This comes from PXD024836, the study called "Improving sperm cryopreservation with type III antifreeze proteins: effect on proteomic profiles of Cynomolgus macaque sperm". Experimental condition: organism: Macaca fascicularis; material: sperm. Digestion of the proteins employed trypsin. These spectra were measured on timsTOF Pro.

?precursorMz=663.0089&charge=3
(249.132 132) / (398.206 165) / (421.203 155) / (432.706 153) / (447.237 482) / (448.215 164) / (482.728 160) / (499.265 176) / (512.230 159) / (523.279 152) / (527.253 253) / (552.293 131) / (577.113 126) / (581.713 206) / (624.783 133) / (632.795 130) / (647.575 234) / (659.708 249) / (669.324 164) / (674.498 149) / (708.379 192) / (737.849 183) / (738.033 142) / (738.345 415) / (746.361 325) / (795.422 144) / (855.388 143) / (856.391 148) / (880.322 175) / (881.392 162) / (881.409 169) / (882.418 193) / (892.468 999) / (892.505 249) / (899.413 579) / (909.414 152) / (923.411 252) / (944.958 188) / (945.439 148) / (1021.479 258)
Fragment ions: 552.293 is y4, 708.379 is y6 +VG, 795.422 is y7 +S, 398.206 is y7²⁺, 892.468 is y8 +P, 527.253 is b4, 669.324 is b6 +AA, 899.413 is b8 +ET, 881.409 is b8-H2O, 855.388 is b16-H2O²⁺
Best candidate: EFLHAAETPVPSVGEYLK
Est. probability: 90%
Modifications: none
Molecular formula: C92H139N21O28
Backbone bonds with an ion: 7 of 17
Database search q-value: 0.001
Measured neutral mass: 1986.005 Da